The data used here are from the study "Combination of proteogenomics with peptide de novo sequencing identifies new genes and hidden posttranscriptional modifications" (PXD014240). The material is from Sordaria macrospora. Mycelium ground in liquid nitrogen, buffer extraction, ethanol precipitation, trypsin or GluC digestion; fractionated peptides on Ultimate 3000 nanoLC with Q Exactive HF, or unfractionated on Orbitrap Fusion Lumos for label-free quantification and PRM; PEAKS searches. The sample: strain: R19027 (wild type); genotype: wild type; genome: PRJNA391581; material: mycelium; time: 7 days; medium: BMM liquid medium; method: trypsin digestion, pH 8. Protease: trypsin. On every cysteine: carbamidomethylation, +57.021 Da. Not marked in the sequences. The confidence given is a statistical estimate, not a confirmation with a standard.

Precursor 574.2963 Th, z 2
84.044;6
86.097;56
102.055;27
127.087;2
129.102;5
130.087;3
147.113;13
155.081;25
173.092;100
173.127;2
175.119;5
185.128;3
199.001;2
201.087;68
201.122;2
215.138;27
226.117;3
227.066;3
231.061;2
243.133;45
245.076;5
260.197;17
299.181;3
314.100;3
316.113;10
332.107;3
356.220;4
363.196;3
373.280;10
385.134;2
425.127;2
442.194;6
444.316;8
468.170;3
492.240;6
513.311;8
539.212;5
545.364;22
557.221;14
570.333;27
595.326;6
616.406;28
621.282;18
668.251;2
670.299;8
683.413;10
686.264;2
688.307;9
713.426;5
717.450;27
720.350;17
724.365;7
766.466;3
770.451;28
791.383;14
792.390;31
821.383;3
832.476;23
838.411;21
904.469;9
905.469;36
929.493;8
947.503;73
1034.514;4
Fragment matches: 84.044: imm(E-18), 86.097: imm(L/I), 102.055: imm(E), 129.102: y1-18, 130.087: y1-17, 147.113: y1, 173.092: a2, 185.128: int. AI, 201.087: b2, 227.066: int. ED-18, 231.061: int. DD, 245.076: int. ED, 260.197: y2, 314.100: int. DDT-18, 316.113: b3, 332.107: int. DDT, 373.280: y3, 444.316: y4, 545.364: y5, 616.406: y6, 686.264: b7-18, 717.450: y7, 832.476: y8, 929.493: y9-18, 947.503: y9
Putative peptide: AEDDTATAILK, confident
Calculated monoisotopic mass: 1146.5768 Da
Share of listed intensity explained: 55%
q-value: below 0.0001
Organism: Sordaria macrospora
Order not shown by the fragments: A1-E2
Looks chimeric with: AARPAQENISLGPQIR (3+), giving 175.119: y1, 299.181: b3, 513.311: y4, 570.333: y5, 595.326: b6, 770.451: y7, 838.411: b8